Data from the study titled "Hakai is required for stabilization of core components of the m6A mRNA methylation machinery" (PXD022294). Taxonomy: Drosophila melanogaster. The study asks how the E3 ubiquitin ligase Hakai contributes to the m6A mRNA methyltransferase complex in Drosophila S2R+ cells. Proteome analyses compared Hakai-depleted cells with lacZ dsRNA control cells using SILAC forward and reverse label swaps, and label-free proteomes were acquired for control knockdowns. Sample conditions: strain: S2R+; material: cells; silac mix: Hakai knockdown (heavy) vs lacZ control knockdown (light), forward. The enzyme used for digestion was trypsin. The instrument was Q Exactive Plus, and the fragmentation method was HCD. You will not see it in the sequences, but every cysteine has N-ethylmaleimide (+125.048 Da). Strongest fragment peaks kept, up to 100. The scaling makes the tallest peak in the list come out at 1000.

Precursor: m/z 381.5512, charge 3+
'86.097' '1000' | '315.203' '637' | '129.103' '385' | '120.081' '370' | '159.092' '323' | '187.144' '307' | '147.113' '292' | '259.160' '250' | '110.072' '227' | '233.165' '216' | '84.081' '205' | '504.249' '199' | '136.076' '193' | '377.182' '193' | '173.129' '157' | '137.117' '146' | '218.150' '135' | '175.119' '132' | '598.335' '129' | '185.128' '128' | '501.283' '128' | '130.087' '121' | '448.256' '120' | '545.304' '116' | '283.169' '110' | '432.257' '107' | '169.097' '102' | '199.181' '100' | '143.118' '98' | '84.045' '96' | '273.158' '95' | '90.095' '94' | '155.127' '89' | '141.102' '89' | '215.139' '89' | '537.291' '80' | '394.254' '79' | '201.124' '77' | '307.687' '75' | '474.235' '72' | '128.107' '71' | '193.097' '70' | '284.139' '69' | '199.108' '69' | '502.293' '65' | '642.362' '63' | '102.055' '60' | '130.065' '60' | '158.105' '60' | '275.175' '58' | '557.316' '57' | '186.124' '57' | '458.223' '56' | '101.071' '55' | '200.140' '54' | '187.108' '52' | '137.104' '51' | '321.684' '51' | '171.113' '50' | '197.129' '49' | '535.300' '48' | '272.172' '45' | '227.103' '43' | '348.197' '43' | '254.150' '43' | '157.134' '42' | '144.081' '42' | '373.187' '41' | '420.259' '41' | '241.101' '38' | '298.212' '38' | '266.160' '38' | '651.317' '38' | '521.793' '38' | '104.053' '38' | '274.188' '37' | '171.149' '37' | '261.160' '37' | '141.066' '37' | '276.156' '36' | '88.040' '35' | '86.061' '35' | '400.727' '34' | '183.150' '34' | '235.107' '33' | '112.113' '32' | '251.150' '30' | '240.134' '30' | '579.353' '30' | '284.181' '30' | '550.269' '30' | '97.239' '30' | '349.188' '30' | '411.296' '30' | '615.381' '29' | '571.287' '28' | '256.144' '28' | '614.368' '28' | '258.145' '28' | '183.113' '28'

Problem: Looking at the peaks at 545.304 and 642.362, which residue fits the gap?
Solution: A gap of 97.058 fits proline (P), residue mass 97.053.

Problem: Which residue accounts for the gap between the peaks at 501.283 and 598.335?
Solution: The separation is 97.052, consistent with proline (P) at residue mass 97.053.

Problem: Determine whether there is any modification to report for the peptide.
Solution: Negative.

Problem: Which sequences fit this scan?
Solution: VKGYPPWPAK
Conf.: almost certain, 99%
Other candidates: none found

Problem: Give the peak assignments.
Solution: 315.203 = y3, 129.103 = y1-H2O, 159.092 = immonium W, 147.113 = y1, 84.081 = immonium K-NH3, 136.076 = immonium Y, 218.150 = y2, 598.335 = y5, 501.283 = y4, 130.087 = y1-NH3, 448.256 = b4, 545.304 = b5, 273.158 = b5^2, 201.124 = y2-NH3, 642.362 = b6, 158.105 = y3^2, 200.140 = y2-H2O, 321.684 = b6^2, 348.197 = y6^2, 420.259 = a4, 349.188 = int KGY, 614.368 = a6